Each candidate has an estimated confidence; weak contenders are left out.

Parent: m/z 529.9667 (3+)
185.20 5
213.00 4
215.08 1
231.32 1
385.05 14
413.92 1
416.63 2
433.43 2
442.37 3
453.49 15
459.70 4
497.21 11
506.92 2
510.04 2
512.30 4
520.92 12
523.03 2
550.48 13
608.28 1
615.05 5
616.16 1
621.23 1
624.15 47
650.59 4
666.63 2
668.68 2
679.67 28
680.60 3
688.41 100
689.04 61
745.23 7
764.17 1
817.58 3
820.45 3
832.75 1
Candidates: {"VIEFSEDKVRIPR": "confident, 99%"}
Mods: none; Calculated mass: 1586.8780 Da; Precursor error: +0.1 ppm; Intensity explained: 67%; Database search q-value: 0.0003
Peaks accounted for:
- y3, 385.05
- y7^2+, 442.37
- y8^2+, 506.92
- y9^2+, 550.48
- y10^2+, 624.15
- y11^2+, 688.41
- y12^3+, 497.21
- b2, 213.00
- b7, 820.45
- a2, 185.20
- y11-H2O^3+ or y11-NH3^3+, 453.49
- y11-H2O^2+ or y11-NH3^2+, 679.67

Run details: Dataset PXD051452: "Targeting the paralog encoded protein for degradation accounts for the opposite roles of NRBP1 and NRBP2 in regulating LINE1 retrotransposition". Organism(s): Homo sapiens. Experimental condition: strain: MCF-7; material: cells; extract: immunoprecipitate, in-gel trypsin digest. The peptides come from proteins digested with trypsin. Fragments were measured at unit resolution, so match them within 0.5 m/z.